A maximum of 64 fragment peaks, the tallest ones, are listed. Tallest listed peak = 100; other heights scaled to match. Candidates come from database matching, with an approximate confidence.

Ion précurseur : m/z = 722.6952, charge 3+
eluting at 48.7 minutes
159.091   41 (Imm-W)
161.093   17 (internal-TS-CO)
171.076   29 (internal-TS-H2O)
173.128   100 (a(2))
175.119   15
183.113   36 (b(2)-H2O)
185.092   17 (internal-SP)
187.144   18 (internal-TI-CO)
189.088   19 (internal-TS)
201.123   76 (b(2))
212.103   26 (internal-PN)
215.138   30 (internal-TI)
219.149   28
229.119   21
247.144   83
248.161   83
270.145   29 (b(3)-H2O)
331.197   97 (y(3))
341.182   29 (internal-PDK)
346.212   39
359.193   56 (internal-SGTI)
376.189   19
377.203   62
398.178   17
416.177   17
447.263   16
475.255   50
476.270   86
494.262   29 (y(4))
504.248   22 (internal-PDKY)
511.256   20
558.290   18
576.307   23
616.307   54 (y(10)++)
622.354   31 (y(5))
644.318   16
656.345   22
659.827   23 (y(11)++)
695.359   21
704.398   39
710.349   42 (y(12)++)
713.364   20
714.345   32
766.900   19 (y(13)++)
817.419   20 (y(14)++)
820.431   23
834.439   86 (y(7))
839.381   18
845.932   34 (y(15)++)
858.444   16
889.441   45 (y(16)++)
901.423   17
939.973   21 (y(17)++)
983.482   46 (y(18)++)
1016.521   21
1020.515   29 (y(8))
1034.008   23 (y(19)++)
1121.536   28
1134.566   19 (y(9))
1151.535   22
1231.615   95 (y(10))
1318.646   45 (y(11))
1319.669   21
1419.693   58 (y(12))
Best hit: VTSTSGTITSPNWPDKYPSK
Match probability: 0.99
Alternatives: n/a
Mods: none
Chemical formula: C96H148N24O33
Share of listed intensity explained: 60%
Protein's organism: Mus musculus
Neutral mass: 2165.064 Da
Residues the ladder does not order: P14-D15, P18-K20

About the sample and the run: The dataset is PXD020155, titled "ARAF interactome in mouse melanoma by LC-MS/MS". Organism of origin: Mus musculus. Experimental condition: strain: NRAS-mutated mouse melanoma cells; material: cultured melanoma cells; medium: HAM F-12 with 10% fetal bovine serum; extract: anti-ARAF immunoprecipitation, on-bead tryptic digest. Proteolysis was carried out with trypsin. Spectra were acquired by HCD fragmentation; the instrument was Q Exactive HF-X.